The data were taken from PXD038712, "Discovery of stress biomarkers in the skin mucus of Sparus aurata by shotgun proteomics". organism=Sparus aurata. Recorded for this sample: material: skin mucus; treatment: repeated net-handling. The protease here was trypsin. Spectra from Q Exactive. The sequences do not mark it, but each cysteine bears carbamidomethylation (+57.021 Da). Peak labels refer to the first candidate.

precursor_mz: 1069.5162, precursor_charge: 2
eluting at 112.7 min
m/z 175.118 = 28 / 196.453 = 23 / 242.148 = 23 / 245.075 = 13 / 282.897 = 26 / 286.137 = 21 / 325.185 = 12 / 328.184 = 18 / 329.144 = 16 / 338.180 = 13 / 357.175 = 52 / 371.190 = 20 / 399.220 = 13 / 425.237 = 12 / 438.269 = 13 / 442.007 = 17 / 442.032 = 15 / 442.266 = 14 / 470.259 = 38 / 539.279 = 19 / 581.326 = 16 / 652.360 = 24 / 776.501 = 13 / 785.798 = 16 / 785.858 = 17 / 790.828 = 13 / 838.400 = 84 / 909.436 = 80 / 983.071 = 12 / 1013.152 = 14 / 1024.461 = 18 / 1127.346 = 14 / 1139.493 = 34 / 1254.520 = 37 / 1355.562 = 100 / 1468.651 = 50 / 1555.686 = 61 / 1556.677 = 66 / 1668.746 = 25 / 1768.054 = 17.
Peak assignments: 175.118 = y1 +R, 338.180 = y2 +Y, 838.400 = y8, 909.436 = y9 +A, 1024.461 = y10 +D, 1139.493 = y11 +D, 1254.520 = y12 +D, 1355.562 = y13 +T, 1468.651 = y14 +L, 1555.686 = y15 +S, 1668.746 = y16 +L, 328.184 = b3 +IDV, 399.220 = b4 +A, 470.259 = b5 +A, 652.360 = b7-H2O, 442.266 = a5, 242.148 = int. VAA, 286.137 = int. DVA, 329.144 = int. PGSS, 357.175 = int. DVAA, 1556.677 = y15 iso1
Top hit: IDVAALSLTDDDAPGSSATYR
Reliability: almost certain
Close rivals: none found
Mods: none
Molecular formula: C90H144N24O36
Error: +0.2 ppm
Backbone bonds with an ion: 13 of 20
Organism: Sparus aurata
Precursor neutral mass: 2137.018 Da
Stretches of unproven order: I1-V3, P14-T19